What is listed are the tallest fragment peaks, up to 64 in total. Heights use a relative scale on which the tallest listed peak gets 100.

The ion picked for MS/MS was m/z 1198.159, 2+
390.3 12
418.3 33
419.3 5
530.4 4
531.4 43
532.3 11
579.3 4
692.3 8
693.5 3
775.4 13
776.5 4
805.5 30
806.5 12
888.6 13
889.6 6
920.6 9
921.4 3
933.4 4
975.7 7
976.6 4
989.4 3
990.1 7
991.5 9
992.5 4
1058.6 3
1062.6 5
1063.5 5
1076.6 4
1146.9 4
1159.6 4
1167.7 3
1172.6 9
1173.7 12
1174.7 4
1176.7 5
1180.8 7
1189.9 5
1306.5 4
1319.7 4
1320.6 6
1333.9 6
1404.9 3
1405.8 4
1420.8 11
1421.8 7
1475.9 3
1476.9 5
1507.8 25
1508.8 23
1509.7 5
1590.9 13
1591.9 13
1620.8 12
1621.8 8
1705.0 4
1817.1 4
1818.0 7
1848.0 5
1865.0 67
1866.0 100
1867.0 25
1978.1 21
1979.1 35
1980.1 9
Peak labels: y5 579.3, y6 +L 692.3, y7 +I 805.5, y8 +D 920.6, y9 +A 991.5, y10 +A 1062.6, y12 +EQ 1319.7, y13 +T 1420.8, y14 +S 1507.8, y15 +L 1620.8, y17 +PF 1865.0, y18 +L 1978.1, y18²⁺ 989.4, b1 +[+304.2071]-I 418.3, b2 +L 531.4, b4 +PF 775.4, b5 +L 888.6, b6 +S 975.7, b7 +T 1076.6, b9 +EQ 1333.9, b10 +A 1404.9, b11 +A 1475.9, b12 +D 1590.9, b14 +IL 1817.1, y11-H2O 1172.6, y11-NH3 1173.7, y17-NH3 1848.0, b7-H2O 1058.6, a1 390.3, b1 M+1 419.3, b2 M+1 532.3, b4 M+1 776.5, y7 M+1 806.5, b5 M+1 889.6, y8 M+1 921.4, b6 M+1 976.6, y9 M+1 992.5, y11-NH3 M+1 1174.7, b10 M+1 1405.8, y13 M+1 1421.8, y14 M+1 1508.8, b12 M+1 1591.9, y15 M+1 1621.8
ID: [+304.2071]-ILPFLSTEQAADILMTTAR (99%)
Modifications: a TMTpro tag on the N-terminus; Molecular formula: C101[13C]7H180N24[15N]2O32S; Share of listed intensity explained: 66%; Cleavages seen: 12 of 18; Protein: Protein PAT1 homolog 1 (PATL1, Q86TB9); Location: 600-618; Measured neutral mass: 2394.303 Da; Residues whose order the peaks leave open: P3-F4, E8-Q9, M15-R19

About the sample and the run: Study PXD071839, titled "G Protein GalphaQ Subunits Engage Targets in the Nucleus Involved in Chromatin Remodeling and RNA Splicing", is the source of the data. Biological source: Homo sapiens. Recorded for this sample: strain: HEK293A; material: cells; extract: streptavidin pulldown of biotinylated proteins; multiplexed conditions: Galphaq(Q209L)-TurboID, Galphaq(wild type)-TurboID, TurboID-CaaX control. Cleaved with trypsin. The instrument in this experiment was Orbitrap Fusion; ions were fragmented by CID. Fragment masses are of low resolution, good to about 0.5 m/z.